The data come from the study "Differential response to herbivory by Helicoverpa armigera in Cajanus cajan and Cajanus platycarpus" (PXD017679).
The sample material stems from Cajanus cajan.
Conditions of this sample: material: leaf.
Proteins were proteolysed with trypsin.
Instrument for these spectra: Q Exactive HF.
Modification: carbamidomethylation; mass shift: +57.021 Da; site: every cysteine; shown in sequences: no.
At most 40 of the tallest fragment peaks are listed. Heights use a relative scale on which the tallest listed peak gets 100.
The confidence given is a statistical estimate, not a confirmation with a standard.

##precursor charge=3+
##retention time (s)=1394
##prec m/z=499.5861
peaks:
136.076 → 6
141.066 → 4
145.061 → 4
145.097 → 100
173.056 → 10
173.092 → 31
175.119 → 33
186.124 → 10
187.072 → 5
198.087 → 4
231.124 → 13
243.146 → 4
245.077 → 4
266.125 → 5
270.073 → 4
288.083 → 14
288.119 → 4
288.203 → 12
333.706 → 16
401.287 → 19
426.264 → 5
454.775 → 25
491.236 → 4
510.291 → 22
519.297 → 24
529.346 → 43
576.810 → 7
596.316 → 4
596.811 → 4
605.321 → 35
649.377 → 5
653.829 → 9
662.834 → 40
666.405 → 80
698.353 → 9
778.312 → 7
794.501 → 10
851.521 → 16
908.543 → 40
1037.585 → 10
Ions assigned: 145.061 -> int. DG-CO, 145.097 -> a2, 173.056 -> int. DG, 173.092 -> b2, 175.119 -> y1, 186.124 -> int. GK, 187.072 -> int. AD, 243.146 -> int. GGK, 245.077 -> int. DE, 266.125 -> int. HQ, 288.083 -> int. DGD, 288.119 -> b3, 288.203 -> y2, 333.706 -> y5²⁺, 401.287 -> y3, 426.264 -> y7²⁺, 454.775 -> y8²⁺, 510.291 -> y9-H2O²⁺, 519.297 -> y9²⁺, 529.346 -> y4, 576.810 -> y10²⁺, 596.316 -> y11-H2O²⁺, 596.811 -> y11-NH3²⁺, 605.321 -> y11²⁺, 649.377 -> y5-NH3, 653.829 -> y12-H2O²⁺, 662.834 -> y12²⁺, 666.405 -> y5, 698.353 -> y13²⁺, 794.501 -> y6, 851.521 -> y7, 908.543 -> y8, 1037.585 -> y9
Peptide matches:
* TADGDEGGKHQLIR (confident, 99%)
Mods: none
Formula: C61H101N21O23
Theoretical neutral mass: 1495.7379 Da
From protein: 23 kDa subunit of oxygen evolving system of photosystem II (KK1_005944, A0A151U238)
Taxon: Cajanus cajan
Neutral mass: 1495.736 Da
Stretches of unproven order: none